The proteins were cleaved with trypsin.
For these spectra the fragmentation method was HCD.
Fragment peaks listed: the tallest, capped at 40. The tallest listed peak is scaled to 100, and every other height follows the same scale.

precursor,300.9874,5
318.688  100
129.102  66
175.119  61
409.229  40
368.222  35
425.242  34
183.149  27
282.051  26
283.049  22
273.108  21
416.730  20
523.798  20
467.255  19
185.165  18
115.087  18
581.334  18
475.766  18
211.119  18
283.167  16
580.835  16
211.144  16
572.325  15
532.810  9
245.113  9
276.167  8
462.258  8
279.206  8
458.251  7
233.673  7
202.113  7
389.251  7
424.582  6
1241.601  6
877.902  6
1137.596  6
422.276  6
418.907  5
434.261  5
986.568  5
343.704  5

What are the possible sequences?
LVKPLTNVARPHR
Estimated confidence: 99%

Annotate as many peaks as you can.
175.12 [y1]; 185.17 [a2]; 211.14 [b4-17^2]; 283.17 [y4^2]; 318.69 [y5^2]; 368.22 [y6^2]; 409.23 [y3]; 416.73 [y7-17^2]; 425.24 [y7^2]; 462.26 [int. ARPH]; 467.26 [y8-17^2]; 475.77 [y8^2]; 523.80 [y9-17^2]; 572.33 [y10-17^2]; 580.84 [y10^2]; 581.33 [y10^2 iso1]

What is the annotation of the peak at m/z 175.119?
Ion y1 is the peak at m/z 175.119: the last residue (R), charge 1+.